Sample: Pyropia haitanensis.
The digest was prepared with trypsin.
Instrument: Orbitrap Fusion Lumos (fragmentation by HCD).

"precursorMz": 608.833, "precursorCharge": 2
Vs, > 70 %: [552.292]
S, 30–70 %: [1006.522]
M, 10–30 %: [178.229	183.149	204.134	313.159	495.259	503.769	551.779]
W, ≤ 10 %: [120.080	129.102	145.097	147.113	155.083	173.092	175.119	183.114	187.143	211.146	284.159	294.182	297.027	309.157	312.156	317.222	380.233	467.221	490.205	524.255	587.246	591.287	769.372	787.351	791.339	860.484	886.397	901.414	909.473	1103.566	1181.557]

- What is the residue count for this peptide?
  11 amino acid residues.

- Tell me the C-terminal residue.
  K = lysine.

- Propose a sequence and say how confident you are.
  IPPNYDSLLGK
Match confidence: near certain
Lower-ranked matches: none

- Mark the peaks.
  {"y1": 147.113, "y2": 204.134, "y3": 317.222, "y8": 909.473, "y9": 1006.522, "y9²⁺": 503.769, "y10": 1103.566, "y10²⁺": 552.292, "b2": 211.146, "b7": 787.351, "y1-H2O": 129.102, "y9-NH3²⁺": 495.259, "a2": 183.149, "int. PPN": 309.157, "int. PPNYD": 587.246}

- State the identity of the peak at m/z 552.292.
  The peak at m/z 552.292 comes from y10²⁺, that is, the last 10 residues (PPNYDSLLGK), charge 2+.

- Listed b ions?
  b2 and b7.

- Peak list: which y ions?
  y1, y2, y3, y8, y9 and y10.